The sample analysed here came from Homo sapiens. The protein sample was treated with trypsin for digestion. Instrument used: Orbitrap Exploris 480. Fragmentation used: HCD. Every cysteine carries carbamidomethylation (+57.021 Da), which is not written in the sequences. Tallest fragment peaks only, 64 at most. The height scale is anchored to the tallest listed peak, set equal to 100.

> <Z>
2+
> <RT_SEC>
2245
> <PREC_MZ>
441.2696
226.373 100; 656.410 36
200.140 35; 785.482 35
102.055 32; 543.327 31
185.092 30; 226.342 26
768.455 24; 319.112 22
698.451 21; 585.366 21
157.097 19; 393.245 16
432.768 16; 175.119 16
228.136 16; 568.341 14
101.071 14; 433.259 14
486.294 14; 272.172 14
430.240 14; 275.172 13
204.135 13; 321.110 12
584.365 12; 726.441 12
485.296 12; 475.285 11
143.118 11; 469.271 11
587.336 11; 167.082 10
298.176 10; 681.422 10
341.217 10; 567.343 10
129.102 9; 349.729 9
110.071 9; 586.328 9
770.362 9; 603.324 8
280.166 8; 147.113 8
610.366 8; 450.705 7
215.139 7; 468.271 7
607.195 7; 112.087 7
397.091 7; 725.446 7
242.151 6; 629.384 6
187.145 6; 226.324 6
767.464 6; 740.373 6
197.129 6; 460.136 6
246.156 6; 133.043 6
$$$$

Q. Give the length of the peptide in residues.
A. Number of residues: 8.

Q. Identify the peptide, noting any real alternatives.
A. PSIVGRPR
Reliability: 98%
Close rivals: -

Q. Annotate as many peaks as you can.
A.
112.087 → immonium R-NH3
157.097 → a2
167.082 → b2-H2O
175.119 → y1
185.092 → b2
272.172 → y2
280.166 → b3-H2O
298.176 → b3
468.271 → y4-NH3
485.296 → y4
584.365 → y5
610.366 → b6

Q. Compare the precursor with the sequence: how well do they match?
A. A theoretical m/z of 441.2694 puts the error at +0.4 ppm.

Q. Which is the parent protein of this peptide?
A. Actin, cytoplasmic 2 (ACTG1, P63261), residues 32 to 39; it is shared, with other genes numbering 9.